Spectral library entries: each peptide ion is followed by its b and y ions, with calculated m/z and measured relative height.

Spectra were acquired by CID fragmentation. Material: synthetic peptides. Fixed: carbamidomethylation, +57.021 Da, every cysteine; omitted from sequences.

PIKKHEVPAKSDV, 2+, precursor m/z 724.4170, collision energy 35
665.88=100 "b12^2"
832.50=79 "b7"
616.33=66 "y6"
564.85=36 "b10^2"
715.40=34 "y7"
981.50=34 "y9"
675.89=23 "y12^2"
619.35=18 "y11^2"
608.36=15 "b11^2"
339.24=11 "b3"
467.33=11 "b4"
1000.59=11 "b9"
1109.59=11 "y10"
448.24=8 "y4"
733.44=5 "b6"
844.44=5 "y8"
500.80=3 "b9^2"
519.28=3 "y5"
555.30=3 "y10^2"
491.25=2 "y9^2"
929.56=2 "b8"
1128.69=2 "b10"
1237.69=2 "y11"

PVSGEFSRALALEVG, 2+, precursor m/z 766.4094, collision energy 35
679.36=100 "b13^2"
728.89=59 "b14^2"
558.30=18 "b11^2"
614.84=18 "b12^2"
1044.55=17 "b10"
1228.67=16 "b12"
1115.58=13 "b11"
672.39=7 "y7"
522.78=3 "b10^2"
601.36=3 "y6"
860.43=3 "b8"
931.46=3 "b9"
1335.69=3 "y13"
304.15=2 "y3"
417.23=2 "y4"
470.22=2 "b5"
488.27=2 "y5"
617.29=2 "b6"
1062.59=2 "y10"
1357.71=2 "b13"
717.88=1 "y14^2"
915.53=1 "y9"

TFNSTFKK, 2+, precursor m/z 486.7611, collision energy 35
724.40=100 "y6"
610.36=21 "y5"
249.12=19 "b2"
436.24=18 "y7^2"
363.17=8 "b3"
523.32=7 "y4"
422.28=5 "y3"
450.20=3 "b4"
826.41=3 "b7"
871.47=3 "y7"
147.11=2 "y1"
275.21=2 "y2"
698.31=2 "b6"
262.17=1 "y4^2"